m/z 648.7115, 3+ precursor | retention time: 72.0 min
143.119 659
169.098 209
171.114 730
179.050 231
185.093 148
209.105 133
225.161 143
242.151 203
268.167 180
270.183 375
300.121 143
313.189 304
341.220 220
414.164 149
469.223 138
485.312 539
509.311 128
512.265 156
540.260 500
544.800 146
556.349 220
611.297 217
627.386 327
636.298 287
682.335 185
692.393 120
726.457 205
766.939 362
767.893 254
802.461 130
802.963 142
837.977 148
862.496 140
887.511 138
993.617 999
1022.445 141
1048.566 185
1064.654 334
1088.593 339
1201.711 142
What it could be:
1) AVVAAPAYHAPAVVAAPAVAK, confident
Mods: none | Elemental formula: C91H146N24O23 | Monoisotopic mass: 1943.0993 Da | Intensity explained: 70% | Backbone bonds with an ion: 13 of 20 | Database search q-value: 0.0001 | Neutral mass: 1943.113 Da | Order not fixed by the main ion series: A1-V2, A7-Y8, A12-V13, P17-K21
Assigned peaks:
m/z 143.119: a2
m/z 169.098: int. AP
m/z 171.114: b2
m/z 209.105: int. HA
m/z 242.151: int. VAA
m/z 268.167: int. PAV
m/z 270.183: b3
m/z 341.220: b4
m/z 469.223: int. PAYH
m/z 485.312: y5
m/z 509.311: b6
m/z 540.260: int. PAYHA
m/z 556.349: y6
m/z 627.386: y7
m/z 726.457: y8
m/z 766.939: y16++
m/z 802.461: y17++
m/z 802.963: y17++ isotope
m/z 837.977: y18++
m/z 887.511: y19++
m/z 993.617: y11
m/z 1048.566: b11
m/z 1064.654: y12
m/z 1201.711: y13

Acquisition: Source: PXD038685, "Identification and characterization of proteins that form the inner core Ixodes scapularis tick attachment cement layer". Species in the dataset: Ixodes scapularis and Oryctolagus cuniculus. The study identifies proteins forming the inner core layer of Ixodes scapularis attachment cement, aiming to find targets whose disruption would prevent tick feeding. Cement was isolated by laser-capture microdissection from cryosections of rabbit skin biopsies at sites where adult female ticks had been attached for 6 h or 24 h, and proteins were identified by LC-MS/MS, with unfed tick mouthparts used for comparison. Cleaved with trypsin. Measurements were performed with Q Exactive HF as the instrument.